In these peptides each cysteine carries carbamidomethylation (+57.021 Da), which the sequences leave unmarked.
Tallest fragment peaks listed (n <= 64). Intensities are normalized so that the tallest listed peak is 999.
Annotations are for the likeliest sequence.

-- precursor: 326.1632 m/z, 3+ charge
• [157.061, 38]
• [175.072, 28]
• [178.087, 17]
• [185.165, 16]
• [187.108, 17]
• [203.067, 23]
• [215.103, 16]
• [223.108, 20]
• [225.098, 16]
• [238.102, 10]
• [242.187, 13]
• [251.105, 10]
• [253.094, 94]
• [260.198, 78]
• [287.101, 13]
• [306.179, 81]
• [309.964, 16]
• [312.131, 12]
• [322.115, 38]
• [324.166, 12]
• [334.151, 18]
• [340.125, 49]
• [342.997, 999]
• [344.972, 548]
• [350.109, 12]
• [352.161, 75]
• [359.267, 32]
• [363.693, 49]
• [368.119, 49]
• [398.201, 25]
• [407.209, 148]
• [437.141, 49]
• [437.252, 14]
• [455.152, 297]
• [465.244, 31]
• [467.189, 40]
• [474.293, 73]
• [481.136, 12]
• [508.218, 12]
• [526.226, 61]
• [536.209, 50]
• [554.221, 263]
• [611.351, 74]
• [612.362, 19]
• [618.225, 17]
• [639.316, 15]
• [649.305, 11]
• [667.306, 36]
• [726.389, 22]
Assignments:
  260.198 y(2)+
  359.267 y(3)+
  474.293 y(4)+
  611.351 y(5)+
  306.179 y(5)++
  726.389 y(6)+
  363.693 y(6)++
  407.209 y(7)++
  251.105 b(2)+
  618.225 b(5)+
  242.187 y(2)-H2O+
  398.201 y(7)-H2O++
  223.108 a(2)+
Call: YSDHDVIK
How sure: 0.99
Mods: none; Elemental formula: C43H65N11O15; Precursor error: +1.6 ppm; Share of listed intensity explained: 17%; Backbone bonds with an ion: 6 of 7; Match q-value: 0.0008; Neutral mass: 975.468 Da; Specificity: one end was not made by the enzyme

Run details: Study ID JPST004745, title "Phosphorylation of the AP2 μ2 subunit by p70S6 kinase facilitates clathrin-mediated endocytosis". Sample from Rattus rattus. The study asks whether p70S6 kinase phosphorylates the μ2 subunit (Ap2m1) of the endocytic adaptor complex AP2. Ap2m1 (μ2) protein analysed for phosphosites on an LTQ Orbitrap Elite. Proteins were cut into peptides with trypsin. The fragmentation method was HCD, and the measurements were made on LTQ Orbitrap Elite.